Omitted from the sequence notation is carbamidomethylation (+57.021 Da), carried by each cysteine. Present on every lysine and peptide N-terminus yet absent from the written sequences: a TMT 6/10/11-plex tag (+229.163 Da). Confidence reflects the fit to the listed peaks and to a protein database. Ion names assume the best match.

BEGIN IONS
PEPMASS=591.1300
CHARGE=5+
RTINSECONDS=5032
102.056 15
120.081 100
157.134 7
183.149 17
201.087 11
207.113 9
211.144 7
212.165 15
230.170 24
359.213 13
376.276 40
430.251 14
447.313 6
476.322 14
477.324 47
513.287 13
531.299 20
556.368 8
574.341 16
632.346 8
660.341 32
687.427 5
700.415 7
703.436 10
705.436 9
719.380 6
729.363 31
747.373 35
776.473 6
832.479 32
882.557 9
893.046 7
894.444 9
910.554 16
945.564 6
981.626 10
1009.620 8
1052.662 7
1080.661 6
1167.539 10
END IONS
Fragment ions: {"y(1)+ +K": 376.28, "y(2)+ +T": 477.32, "y(4)+ +LD": 705.44, "y(5)+ +A": 776.47, "y(14)++": 893.05, "b(1)+ +E": 359.21, "b(2)+ +A": 430.25, "b(3)+ +T": 531.30, "b(4)+ +E": 660.34, "b(5)+ +S": 747.37, "b(6)+ +F": 894.44, "b(9)+ +ASD": 1167.54, "y(3)-H2O+": 574.34, "y(4)-H2O+": 687.43, "b(3)-H2O+": 513.29, "b(5)-H2O+": 729.36, "a(4)+": 632.35, "a(5)+": 719.38, "internal PI-CO": 183.15, "internal PI": 211.14, "imm E": 102.06, "imm F": 120.08, "whole tag": 230.17}
Sequences that fit:
- EATESFASDPILYRPVAVALDTK (0.99)
Calculated mass: 2950.6057 Da
Precursor mass error: +2.7 ppm
Backbone bonds with an ion: 11 of 22
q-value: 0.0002
From protein: Pyruvate kinase PKM (Pkm, P52480)
Organism: Mus musculus
Measured neutral mass: 2950.614 Da
Order not fixed by the main ion series: A7-D9, P10-V18, L20-D21

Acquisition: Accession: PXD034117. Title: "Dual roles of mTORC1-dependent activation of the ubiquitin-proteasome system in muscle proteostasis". Species: Mus musculus. The sample: material: skeletal muscle. Peptides were generated by digestion with trypsin. The data come from Q Exactive HF.